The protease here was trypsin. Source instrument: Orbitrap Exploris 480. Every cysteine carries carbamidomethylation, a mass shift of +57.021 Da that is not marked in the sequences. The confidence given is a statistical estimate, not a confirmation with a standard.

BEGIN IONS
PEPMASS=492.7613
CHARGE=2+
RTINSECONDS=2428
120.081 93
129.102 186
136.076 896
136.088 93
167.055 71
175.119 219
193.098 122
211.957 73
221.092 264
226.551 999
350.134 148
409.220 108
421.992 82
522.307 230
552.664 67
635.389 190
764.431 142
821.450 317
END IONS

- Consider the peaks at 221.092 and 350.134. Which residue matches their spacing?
  For a gap of 129.042, the match is glutamate (E), with residue mass 129.043.

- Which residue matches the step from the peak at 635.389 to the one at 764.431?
  The two peaks differ by 129.042; this matches glutamate (E), residue mass 129.043.

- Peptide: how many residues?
  Length: 8 residues.

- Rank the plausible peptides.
  YGEIIYAR (confidence 99%)

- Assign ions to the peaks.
  y1 175.119 | y3 409.220 | y4 522.307 | y5 635.389 | y6 764.431 | y7 821.450 | b2 221.092 | b3 350.134 | a2 193.098 | imm(Y) 136.076